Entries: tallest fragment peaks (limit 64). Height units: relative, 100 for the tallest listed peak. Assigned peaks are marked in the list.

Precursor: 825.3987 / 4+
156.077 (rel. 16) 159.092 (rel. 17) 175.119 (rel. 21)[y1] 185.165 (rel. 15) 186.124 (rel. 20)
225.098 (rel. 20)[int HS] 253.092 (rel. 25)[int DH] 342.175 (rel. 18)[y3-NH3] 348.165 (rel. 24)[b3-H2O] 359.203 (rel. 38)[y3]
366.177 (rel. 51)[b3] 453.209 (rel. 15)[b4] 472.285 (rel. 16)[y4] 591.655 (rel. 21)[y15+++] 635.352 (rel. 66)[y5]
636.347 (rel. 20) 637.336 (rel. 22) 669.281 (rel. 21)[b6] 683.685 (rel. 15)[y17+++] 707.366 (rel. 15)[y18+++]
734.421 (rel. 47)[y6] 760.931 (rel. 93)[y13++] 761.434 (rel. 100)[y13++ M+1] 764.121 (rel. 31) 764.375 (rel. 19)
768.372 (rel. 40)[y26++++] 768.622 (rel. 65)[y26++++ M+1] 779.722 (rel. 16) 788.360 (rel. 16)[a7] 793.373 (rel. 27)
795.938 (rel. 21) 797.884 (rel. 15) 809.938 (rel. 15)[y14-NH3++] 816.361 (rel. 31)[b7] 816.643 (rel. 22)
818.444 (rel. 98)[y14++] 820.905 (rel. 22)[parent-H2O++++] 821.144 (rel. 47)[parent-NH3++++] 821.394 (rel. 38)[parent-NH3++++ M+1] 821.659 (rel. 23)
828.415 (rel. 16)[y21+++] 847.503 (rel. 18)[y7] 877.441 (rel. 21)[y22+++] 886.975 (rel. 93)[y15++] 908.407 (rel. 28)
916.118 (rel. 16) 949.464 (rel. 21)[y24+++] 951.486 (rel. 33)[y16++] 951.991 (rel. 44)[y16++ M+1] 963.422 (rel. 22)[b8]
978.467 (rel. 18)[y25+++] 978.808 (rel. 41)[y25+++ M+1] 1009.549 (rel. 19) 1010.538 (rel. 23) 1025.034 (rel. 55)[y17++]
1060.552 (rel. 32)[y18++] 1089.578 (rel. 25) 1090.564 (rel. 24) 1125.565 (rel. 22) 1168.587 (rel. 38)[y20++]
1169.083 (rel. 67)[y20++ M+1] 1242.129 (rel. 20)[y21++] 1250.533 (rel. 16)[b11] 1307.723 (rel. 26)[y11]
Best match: LDHSTDFFSEAFEHN(+0.98)GRPYSLLVYIPSR [90%]
Modifications: deamidation on N15
Mass error: -2.2 ppm
Matched intensity: 78%
Bond coverage: 19 of 27
Source protein: 1,4-alpha-glucan-branching enzyme (GBE1, Q04446)
Observed mass: 3297.566 Da
Residues whose order the peaks leave open: L1-D2, T5-D6, S9-E10, G16-R17, P18-L21, P26-S27

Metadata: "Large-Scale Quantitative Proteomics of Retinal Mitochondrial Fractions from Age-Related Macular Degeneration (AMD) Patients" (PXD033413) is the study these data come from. The sample under study is from Homo sapiens. Experimental condition: material: retinal pigment epithelium, organelle-enriched fraction; clinical group: early AMD (Minnesota Grading System stage 2). Digestion was done with trypsin. Instrument for these spectra: Orbitrap Fusion Lumos.